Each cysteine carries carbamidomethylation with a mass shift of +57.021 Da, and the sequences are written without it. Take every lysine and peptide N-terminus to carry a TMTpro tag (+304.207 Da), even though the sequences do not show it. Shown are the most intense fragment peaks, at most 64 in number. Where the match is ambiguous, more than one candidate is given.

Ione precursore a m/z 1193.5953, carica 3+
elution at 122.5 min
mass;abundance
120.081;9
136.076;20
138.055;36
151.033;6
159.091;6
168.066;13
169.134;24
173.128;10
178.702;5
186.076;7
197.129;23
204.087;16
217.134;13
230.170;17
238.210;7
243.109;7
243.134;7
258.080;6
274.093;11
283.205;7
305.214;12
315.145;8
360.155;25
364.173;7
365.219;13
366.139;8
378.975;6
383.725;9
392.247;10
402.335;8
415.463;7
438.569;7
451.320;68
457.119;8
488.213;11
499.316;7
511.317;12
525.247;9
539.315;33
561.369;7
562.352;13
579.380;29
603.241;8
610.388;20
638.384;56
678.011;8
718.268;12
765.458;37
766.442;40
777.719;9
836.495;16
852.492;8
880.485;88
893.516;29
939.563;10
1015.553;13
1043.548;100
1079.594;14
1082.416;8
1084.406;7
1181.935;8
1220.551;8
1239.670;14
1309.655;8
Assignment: SFVQNYPVVSIEDPFDQDDWGAWQK
Certainty: very strong, 99%
Monoisotopic mass: 3577.7651 Da
Explained intensity: 72%
Backbone bonds with an ion: 14 of 24
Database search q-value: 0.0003
Taxon: Mus musculus
Stretches of unproven order: P7-V8, V9-Q17
Explained peaks:
- 451.320: y1
- 579.380: y2
- 765.458: y3
- 836.495: y4
- 893.516: y5
- 1079.594: y6
- 1309.655: y8
- 392.247: b1
- 539.315: b2
- 638.384: b3
- 766.442: b4
- 880.485: b5
- 1043.548: b6
- 1239.670: b8
- 561.369: y2-H2O
- 562.352: y2-NH3
- 511.317: a2
- 610.388: a3
- 852.492: a5
- 1015.553: a6
- 169.134: PV-CO internal
- 197.129: PV internal
- 243.109: QN internal
- 243.134: IE internal
- 315.145: WQ internal
- 360.155: DPF internal
- 488.213: PFDQ internal
- 603.241: PFDQD internal
- 718.268: PFDQDD internal
- 120.081: imm. F
- 136.076: imm. Y
- 159.091: imm. W
- 305.214: cleaved tag

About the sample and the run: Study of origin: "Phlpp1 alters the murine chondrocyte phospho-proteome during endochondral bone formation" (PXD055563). The sample under study is from Mus musculus. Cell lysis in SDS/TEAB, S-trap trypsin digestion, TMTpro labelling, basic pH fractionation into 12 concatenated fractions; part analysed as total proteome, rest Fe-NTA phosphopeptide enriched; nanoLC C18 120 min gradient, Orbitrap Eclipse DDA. Recorded for this sample: material: chondrocytes; extract: phosphopeptide enriched (Fe-NTA); fraction: 04. The digestion used trypsin.